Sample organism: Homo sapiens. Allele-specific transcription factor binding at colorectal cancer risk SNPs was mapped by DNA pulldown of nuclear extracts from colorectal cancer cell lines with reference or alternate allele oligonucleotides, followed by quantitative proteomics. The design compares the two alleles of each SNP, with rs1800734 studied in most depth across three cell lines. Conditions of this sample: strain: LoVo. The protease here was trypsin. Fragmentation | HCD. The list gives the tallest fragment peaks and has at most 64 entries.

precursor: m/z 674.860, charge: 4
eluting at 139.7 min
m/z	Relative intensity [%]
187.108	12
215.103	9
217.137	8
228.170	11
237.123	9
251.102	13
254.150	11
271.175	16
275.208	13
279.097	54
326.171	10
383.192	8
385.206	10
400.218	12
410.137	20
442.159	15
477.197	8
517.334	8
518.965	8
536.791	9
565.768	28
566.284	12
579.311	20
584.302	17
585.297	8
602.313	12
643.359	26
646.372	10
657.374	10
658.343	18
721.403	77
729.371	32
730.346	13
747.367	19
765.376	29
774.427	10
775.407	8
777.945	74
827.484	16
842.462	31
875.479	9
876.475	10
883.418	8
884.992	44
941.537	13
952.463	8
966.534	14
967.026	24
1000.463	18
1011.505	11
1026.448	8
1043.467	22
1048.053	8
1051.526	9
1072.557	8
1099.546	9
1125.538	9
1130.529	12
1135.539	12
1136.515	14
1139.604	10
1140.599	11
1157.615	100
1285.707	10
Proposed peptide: [Carbamyl]-VKETTYYDVLGVKPNATQEELKK 0.99
Mods: carbamylation on the N-terminus | Monoisotopic mass: 2695.4069 Da | Share of listed intensity explained: 66% | Bonds covered: 16 of 22 | From protein: DnaJ homolog subfamily A member 1 (DNAJA1, P31689) | Residues: 2-24 | Precursor neutral mass: 2695.411 Da | Order taken from the database: V1-K2, G11-V12, P14-N15, E20-L21
Fragment ions: {"internal DV-CO": 187.108, "internal DV": 215.103, "internal VK": 228.170, "internal YD-CO": 251.102, "b(2)-NH3": 254.150, "b(2)": 271.175, "y(2)": 275.208, "internal YD": 279.097, "b(6)++": 383.192, "internal DVLG": 385.206, "b(3)": 400.218, "internal YYD": 442.159, "y(4)": 517.334, "y(14)+++": 518.965, "y(10)++": 579.311, "b(15)+++": 584.302, "b(5)": 602.313, "y(11)++": 643.359, "y(5)": 646.372, "y(13)++": 721.403, "b(6)-H2O": 747.367, "b(6)": 765.376, "y(6)": 774.427, "y(14)++": 777.945, "y(15)++": 827.484, "y(7)": 875.479, "y(16)-NH3++": 876.475, "y(16)++": 884.992, "b(8)-NH3": 1026.448, "b(8)": 1043.467, "y(18)++": 1048.053, "y(10)-H2O": 1139.604, "y(10)-H2O 13C": 1140.599, "y(10)": 1157.615, "y(11)": 1285.707}